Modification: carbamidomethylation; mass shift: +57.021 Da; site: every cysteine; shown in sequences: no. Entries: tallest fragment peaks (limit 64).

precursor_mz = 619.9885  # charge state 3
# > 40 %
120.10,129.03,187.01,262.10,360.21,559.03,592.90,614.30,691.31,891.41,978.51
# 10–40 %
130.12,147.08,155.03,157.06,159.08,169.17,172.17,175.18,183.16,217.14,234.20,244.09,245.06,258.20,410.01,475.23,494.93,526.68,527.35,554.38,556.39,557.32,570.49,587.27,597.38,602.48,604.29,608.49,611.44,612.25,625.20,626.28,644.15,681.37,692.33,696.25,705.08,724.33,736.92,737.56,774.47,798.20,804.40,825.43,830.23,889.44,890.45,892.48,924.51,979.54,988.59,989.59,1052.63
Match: QAGEGEAVKVDLNRPM[+15.9949]K (prob. 99%)
Formula: C77H132N24O27S
Theoretical neutral mass: 1856.9414 Da
Mass error: +1.2 ppm
Explained intensity: 26%
Bonds covered: 9 of 16
Protein: Fumarate hydratase class I, anaerobic (fumB, P14407)
Measured neutral mass: 1856.944 Da
Order taken from the database: Q1-A2, G3-E4, G5-E6, L12-M16
Identified fragments: y1-H2O or b3(2+) = 129.03, y1 = 147.08, a2 = 172.17, y8(2+) = 494.93, y9(2+) = 559.03, y10(2+) = 608.49, parent-H2O(3+) = 614.30, y11(2+) = 644.15, b8-H2O = 724.33, y13(2+) = 736.92, y6 = 774.47, y15(2+) = 830.23, y7 = 889.44, y7+i = 890.45, y8 = 988.59, y8+i = 989.59

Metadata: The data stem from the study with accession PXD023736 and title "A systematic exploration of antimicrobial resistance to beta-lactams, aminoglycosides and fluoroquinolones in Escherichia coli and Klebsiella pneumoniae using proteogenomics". Biological source: Escherichia coli. Recorded for this sample: material: cell pellet; medium: Mueller-Hinton II broth; time: overnight culture. The peptides come from proteins digested with trypsin. The mass spectrometer used was Orbitrap Fusion Lumos, with HCD as the fragmentation method. Fragment tolerance: 0.5 m/z.